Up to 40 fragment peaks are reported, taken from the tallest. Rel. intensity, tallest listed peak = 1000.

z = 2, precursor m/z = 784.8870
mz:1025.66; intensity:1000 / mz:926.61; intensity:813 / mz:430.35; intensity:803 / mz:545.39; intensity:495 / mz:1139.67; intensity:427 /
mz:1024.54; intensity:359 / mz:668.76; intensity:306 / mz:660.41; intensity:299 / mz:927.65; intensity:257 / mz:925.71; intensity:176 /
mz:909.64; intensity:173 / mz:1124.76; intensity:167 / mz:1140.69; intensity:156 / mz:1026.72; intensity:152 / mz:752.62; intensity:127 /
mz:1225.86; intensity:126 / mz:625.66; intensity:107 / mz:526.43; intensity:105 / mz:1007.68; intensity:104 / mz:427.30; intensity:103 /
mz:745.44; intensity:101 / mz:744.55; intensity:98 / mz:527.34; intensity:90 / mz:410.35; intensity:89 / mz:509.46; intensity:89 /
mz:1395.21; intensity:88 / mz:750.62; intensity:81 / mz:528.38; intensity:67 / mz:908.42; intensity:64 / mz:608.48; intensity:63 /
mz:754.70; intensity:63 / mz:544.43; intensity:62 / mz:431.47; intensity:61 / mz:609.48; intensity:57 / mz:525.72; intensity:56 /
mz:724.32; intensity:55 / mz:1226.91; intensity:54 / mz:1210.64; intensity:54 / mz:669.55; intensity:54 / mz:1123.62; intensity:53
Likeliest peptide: TNQTVVHEDN[Deamidated]AAIR
Probability: 98%
Could also be: none
Modifications: deamidation on N10; Molecular formula: C64H105N21O25; Error: +0.3 ppm; Matched intensity: 83%; Bond coverage: 8 of 13; Protein match: Large ribosomal subunit protein uL30 (rpmD, P19947); Location: 31-44; Protein's organism: Bacillus subtilis; Neutral mass: 1567.759 Da
Ion assignments: 430.35 [y4] | 545.39 [y5] | 660.41 [y6] | 926.61 [y8] | 1025.66 [y9] | 1124.76 [y10] | 1225.86 [y11] | 544.43 [b5] | 909.64 [b8] | 1024.54 [b9] | 1139.67 [b10] | 1210.64 [b11] | 908.42 [y8-H2O] | 668.76 [y12-H2O++] | 427.30 [b4-H2O] | 526.43 [b5-H2O] | 625.66 [b6-H2O] | 752.62 [a7] | 1007.68 [b9-NH3 or y9-H2O] | 431.47 [y4 isotope] | 927.65 [y8 isotope] | 1026.72 [y9 isotope] | 1140.69 [b10 isotope] | 1226.91 [y11 isotope]

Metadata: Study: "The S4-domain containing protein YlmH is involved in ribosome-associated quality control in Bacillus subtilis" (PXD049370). Taxon: Bacillus subtilis subsp. subtilis str. 168. FLAG-tagged protein pulled down with anti-FLAG M2 beads from LB-grown cells, SDS-PAGE, in-gel trypsin digestion, C18 cleanup; Easy-nLC 1200, 50 cm C18 column, 60 min gradient, Q Exactive Plus, HCD, label-free. The sample was digested using trypsin. Mass spectrometer used: Q Exactive Plus. The fragment scans are low resolution (about ±0.5 m/z).